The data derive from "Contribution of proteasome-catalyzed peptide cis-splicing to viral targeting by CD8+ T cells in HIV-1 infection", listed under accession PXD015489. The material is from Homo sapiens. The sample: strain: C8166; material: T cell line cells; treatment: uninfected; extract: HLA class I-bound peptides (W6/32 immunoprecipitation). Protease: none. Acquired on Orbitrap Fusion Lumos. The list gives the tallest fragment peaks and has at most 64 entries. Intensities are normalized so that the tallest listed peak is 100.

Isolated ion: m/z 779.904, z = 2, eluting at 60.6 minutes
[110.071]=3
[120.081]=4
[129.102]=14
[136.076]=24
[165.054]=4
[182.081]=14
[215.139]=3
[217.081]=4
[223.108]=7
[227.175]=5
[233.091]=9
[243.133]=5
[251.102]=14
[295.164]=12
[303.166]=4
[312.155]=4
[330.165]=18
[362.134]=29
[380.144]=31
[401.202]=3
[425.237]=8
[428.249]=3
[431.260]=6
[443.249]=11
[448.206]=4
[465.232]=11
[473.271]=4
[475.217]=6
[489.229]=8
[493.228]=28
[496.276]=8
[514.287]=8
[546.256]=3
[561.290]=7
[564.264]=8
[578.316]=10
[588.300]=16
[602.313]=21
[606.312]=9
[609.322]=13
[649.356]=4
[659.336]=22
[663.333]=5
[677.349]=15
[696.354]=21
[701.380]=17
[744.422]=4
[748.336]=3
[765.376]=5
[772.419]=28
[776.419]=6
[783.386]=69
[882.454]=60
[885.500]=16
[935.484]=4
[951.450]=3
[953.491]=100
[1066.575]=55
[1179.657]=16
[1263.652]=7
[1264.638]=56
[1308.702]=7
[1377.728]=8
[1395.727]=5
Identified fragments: y9 = 953.491, y7 = 783.386, y8 = 882.454, b12 = 1264.638, y10 = 1066.575, b3 = 380.144, b3-18 = 362.134, b4 = 493.228, imm Y = 136.076, b6-18 = 659.336, y6 = 696.354, internal-SEL = 330.165, y11 = 1179.657, b5-18 = 588.300, b6 = 677.349, y1 = 182.081, b2 = 251.102, y5 = 609.322, y2 = 295.164, internal-SELL = 443.249, a4 = 465.232, a5 = 578.316, b2-18 = 233.091, b5 = 606.312, b13 = 1377.728, y12 = 1308.702, a2 = 223.108, b7 = 776.419, b4-18 = 475.217, internal-EL = 243.133, internal-LL = 227.175, y7-18 = 765.376, y13 = 1395.727, y9-18 = 935.484, internal-SE = 217.081, internal-SEL-18 = 312.155, internal-SSK = 303.166, a6 = 649.356, internal-EL-28 = 215.139, internal-KGEL = 428.249
Plausible peptides:
1. YSELLAVSSKGELY (high)
Modifications: none; Chemical formula: C71H111N15O24; From protein: E3 ubiquitin-protein ligase UBR5 (UBR5, O95071); Residues: 378-391; Taxon: Homo sapiens